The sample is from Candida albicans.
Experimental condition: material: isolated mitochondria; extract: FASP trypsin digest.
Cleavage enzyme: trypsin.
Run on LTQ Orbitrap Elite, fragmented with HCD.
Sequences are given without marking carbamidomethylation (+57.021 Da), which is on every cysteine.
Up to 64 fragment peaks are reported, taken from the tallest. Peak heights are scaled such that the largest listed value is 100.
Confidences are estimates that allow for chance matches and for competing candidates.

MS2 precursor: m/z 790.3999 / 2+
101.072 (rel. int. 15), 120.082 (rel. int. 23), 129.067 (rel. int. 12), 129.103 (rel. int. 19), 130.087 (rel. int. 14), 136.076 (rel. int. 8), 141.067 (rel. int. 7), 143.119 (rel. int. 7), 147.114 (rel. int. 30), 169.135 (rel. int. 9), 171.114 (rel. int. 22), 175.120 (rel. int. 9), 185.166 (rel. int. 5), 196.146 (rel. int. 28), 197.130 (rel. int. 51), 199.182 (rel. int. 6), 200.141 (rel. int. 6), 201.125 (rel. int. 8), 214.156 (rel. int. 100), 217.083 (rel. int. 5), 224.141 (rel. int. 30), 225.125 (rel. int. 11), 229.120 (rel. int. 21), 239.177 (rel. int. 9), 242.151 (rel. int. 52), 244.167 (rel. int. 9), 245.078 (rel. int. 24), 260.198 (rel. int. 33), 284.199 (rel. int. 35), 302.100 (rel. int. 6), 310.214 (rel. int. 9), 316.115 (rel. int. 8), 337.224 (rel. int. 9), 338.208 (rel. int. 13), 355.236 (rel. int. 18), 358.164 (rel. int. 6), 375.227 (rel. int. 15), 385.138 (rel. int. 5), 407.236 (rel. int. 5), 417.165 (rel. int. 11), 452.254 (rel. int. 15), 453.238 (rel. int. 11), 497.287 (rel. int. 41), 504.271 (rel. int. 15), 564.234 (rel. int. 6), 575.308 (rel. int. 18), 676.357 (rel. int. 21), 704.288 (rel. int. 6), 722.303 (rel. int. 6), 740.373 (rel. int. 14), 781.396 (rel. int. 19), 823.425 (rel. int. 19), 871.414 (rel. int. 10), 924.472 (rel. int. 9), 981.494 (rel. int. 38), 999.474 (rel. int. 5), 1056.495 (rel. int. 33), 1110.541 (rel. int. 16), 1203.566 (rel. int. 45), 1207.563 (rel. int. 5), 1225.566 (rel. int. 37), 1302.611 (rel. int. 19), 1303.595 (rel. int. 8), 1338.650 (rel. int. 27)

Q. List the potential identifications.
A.
1. QLIDEGTFTAEDIK (0.99)

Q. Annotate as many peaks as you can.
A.
y1 147.114
y2 260.198
y3 375.227
y4 504.271
y5 575.308
y6 676.357
y7 823.425
y8 924.472
y9 981.494
y10 1110.541
y11 1225.566
y12 1338.650
b2 242.151
b3 355.236
y1-18 129.103
y1-17 130.087
y11-18 1207.563
b2-18 224.141
b2-17 225.125
b3-18 337.224
b3-17 338.208
b4-18 452.254
b4-17 453.238
a1 101.072
a2 214.156
precursor-18^2 781.396
ID-28 internal 201.125
DE-28 internal 217.083
ID internal 229.120
DE internal 245.078
DEG internal 302.100
AED internal 316.115
IDE internal 358.164
TAED internal 417.165
imm(F) 120.082

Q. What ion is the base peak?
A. Peak m/z 214.156 -> a2: the first 2 residues (QL), charge 1+, minus CO.

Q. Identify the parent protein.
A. 2-oxoglutarate dehydrogenase, mitochondrial (KGD1, A0A1D8PJ26), residues 525 to 538.

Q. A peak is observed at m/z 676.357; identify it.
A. The identity of the m/z 676.357 peak is y6: the last 6 residues (TAEDIK), charge 1+.